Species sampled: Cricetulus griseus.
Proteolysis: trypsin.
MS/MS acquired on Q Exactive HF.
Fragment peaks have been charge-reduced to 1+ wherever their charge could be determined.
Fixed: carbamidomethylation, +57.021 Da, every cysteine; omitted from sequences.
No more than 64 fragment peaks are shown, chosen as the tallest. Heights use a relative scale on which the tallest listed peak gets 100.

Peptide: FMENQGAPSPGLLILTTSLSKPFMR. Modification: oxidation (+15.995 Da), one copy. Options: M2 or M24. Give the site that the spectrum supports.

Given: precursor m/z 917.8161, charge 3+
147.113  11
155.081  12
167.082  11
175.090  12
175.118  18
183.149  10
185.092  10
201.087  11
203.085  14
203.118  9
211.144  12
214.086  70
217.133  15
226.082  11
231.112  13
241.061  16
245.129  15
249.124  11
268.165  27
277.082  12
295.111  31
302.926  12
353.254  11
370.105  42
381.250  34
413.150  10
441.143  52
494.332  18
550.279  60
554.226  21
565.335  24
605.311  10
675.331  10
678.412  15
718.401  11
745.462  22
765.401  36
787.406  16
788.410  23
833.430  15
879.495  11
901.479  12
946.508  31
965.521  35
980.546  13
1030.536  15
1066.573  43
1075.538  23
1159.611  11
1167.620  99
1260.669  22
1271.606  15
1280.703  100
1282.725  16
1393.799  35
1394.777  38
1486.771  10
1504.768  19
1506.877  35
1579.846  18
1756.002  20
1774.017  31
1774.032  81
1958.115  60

It is on M2, making the peptide FM[+15.9949]ENQGAPSPGLLILTTSLSKPFMR. Judged by y10+ at 1167.620, y11+ at 1280.703 and y16+ at 1774.032, the fit is to M2 and not to M24.

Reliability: 99%
Identified fragments: 175.118 [y1+] | 550.279 [y4+] | 765.401 [y6+] | 965.521 [y8+] | 1066.573 [y9+] | 1167.620 [y10+] | 1280.703 [y11+] | 1393.799 [y12+] | 1506.877 [y13+] | 1774.032 [y16+] | 1958.115 [y18+] | 295.111 [b2+] | 1756.002 [y16-H2O+] | 231.112 [b2-CH4SO+] | 155.081 [internal PG] | 167.082 [internal PS-H2O] | 185.092 [internal PS] | 217.133 [internal PF-CO] | 245.129 [internal PF] | 268.165 [internal PGL] | 381.250 [internal PGLL] | 494.332 [internal PGLLI] | 565.335 [internal PSPGLL]